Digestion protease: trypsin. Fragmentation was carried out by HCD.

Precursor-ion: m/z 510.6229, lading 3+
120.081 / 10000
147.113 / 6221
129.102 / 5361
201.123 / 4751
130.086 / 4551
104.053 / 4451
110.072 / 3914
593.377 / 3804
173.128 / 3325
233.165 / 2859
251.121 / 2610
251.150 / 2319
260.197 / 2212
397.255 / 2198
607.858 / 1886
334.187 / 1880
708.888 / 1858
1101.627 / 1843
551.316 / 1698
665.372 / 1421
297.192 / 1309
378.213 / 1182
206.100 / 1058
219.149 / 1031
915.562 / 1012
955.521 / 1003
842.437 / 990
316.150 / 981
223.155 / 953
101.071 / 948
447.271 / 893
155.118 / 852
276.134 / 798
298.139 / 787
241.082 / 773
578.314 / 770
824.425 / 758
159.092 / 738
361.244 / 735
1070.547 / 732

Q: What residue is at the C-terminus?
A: K (lysine).

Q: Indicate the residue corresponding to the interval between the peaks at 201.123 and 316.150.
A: The difference is 115.027, which corresponds to aspartate (D), residue mass 115.027.

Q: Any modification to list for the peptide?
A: No, there is none to report.

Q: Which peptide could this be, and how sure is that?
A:
* LSDIGEGIREVTIK (confident)

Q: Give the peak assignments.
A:
  147.11 y1 +K
  260.20 y2 +I
  361.24 y3 +T
  915.56 y8
  1101.63 y10 +GE
  551.32 y10++
  607.86 y11++ +I
  665.37 y12++ +D
  708.89 y13++ +S
  201.12 b2 +LS
  316.15 b3 +D
  1070.55 b10
  129.10 y1-H2O
  130.09 y1-NH3
  298.14 b3-H2O
  173.13 a2

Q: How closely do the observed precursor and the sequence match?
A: The theoretical m/z is 510.6226, which gives an error of +0.5 ppm.

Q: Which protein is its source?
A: Lipoamide acyltransferase component of branched-chain alpha-keto acid dehydrogenase complex, mitochondrial (Dbt, P53395), residues 69 to 82.

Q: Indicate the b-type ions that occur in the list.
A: b2, b3 and b10.